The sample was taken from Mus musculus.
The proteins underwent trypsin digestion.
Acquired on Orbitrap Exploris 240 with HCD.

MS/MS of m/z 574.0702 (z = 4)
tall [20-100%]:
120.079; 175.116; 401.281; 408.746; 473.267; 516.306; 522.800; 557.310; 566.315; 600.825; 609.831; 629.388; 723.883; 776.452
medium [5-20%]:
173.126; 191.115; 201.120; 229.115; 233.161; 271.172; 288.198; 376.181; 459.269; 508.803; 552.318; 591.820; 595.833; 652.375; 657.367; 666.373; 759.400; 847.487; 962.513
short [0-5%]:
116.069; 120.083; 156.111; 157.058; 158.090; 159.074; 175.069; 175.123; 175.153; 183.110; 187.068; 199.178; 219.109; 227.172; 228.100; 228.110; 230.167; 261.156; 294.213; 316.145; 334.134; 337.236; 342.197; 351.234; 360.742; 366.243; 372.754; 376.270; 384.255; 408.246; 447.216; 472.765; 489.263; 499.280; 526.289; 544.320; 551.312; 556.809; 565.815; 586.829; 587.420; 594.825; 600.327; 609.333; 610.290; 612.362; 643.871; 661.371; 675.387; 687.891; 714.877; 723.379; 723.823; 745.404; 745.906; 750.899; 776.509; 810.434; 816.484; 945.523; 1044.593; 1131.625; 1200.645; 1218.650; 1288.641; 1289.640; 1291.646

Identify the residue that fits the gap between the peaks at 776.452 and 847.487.
Gap of 71.035 observed, consistent with residue mass 71.037 for alanine (A).

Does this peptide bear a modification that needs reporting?
Yes, list a TMT 6/10/11-plex tag on the N-terminus and a TMT 6/10/11-plex tag on K1.

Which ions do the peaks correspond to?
{"y1+": 175.116, "y2+": 288.198, "y3+": 401.281, "y4+": 516.306, "y5+": 629.388, "y6+": 776.452, "y7+": 847.487, "y8+": 962.513, "b1+": 587.420, "b1++": 294.213, "b2++": 351.234, "b3+": 816.484, "b3++": 408.746, "b4+": 945.523, "b4++": 473.267, "b5+": 1044.593, "b5++": 522.800, "b6+": 1131.625, "b6++": 566.315, "b7+": 1218.650, "b7++": 609.831, "b8++": 666.373, "b9++": 723.883, "b10++": 759.400, "y1-NH3+": 158.090, "y2-NH3+": 271.172, "y3-NH3+": 384.255, "y4-NH3+": 499.280, "y5-NH3+": 612.362, "b6-H2O++": 557.310, "b7-H2O+": 1200.645, "b7-H2O++": 600.825, "b8-H2O++": 657.367, "b9-H2O++": 714.877, "int SS-H2O": 157.058, "int DA-CO": 159.074, "int SL-CO": 173.126, "int SS": 175.069, "int SL-H2O": 183.110, "int DA": 187.068, "int AF-CO": 191.115, "int LI-CO": 199.178, "int SL": 201.120, "int AF": 219.109, "int LI": 227.172, "int EV": 229.115, "int FL-CO": 233.161, "int FL": 261.156, "int EVS": 316.145, "int DAF": 334.134, "int LDL": 342.197, "int FLD": 376.181, "int LDAF": 447.216, "int FLDL": 489.263, "imm. F": 120.079, "tag ion": 230.167}

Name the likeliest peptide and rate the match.
(+229.16)-K(+229.16)NDEVSSLDAFLDLIR (prob. 99%)

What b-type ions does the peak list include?
b1, b2, b3, b4, b5, b6, b7, b8, b9 and b10.

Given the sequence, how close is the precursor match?
theoretical_mz=574.0756; error=-9.3 ppm.

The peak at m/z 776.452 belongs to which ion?
m/z 776.452 is assigned as y6+, that is, the last 6 residues (FLDLIR), charge 1+.